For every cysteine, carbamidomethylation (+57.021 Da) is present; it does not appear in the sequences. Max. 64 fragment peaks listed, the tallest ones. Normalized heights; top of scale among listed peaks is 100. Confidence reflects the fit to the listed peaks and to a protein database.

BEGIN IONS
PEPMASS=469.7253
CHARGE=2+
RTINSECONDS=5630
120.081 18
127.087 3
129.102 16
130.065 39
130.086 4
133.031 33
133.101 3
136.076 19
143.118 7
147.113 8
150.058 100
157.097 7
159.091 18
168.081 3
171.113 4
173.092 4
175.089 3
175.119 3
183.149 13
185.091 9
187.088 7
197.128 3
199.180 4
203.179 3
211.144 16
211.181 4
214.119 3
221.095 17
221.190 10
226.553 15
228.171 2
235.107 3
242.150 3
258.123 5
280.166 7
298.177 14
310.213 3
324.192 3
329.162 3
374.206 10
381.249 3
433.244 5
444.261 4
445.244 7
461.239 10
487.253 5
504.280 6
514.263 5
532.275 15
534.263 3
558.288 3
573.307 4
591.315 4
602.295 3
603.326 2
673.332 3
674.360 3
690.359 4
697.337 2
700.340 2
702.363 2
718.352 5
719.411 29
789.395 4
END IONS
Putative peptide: SPLYAWAM
Confidence: very strong
Other contenders: nothing close
Mods: none; Theoretical neutral mass: 937.4368 Da; Precursor error: -0.8 ppm; Matched intensity: 46%; Cleavages seen: 6 of 7; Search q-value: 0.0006; Protein's organism: Fervidobacterium pennivorans; Neutral mass: 937.436 Da; Termini: one end was not made by the enzyme; Order not shown by the fragments: S1-P2
Matched peaks: immonium Y 136.076, y1 150.058, a2 157.097, immonium W 159.091, b2 185.091, y2 221.095, b3-H2O 280.166, b3 298.177, internal-AWA 329.162, internal-PLY 374.206, a4 433.244, internal-PLYA 445.244, b4 461.239, a5 504.280, b5-H2O 514.263, b5 532.275, a6 690.359, b6-H2O 700.340, internal-PLYAWA 702.363, b6 718.352, b7 789.395

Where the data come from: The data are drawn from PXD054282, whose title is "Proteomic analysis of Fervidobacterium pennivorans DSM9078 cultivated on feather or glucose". Taxon: Fervidobacterium pennivorans DSM 9078. Sample details: strain: DSM 9078; genome: CP003260. Digest: trypsin. Instrument used: Orbitrap Exploris 480.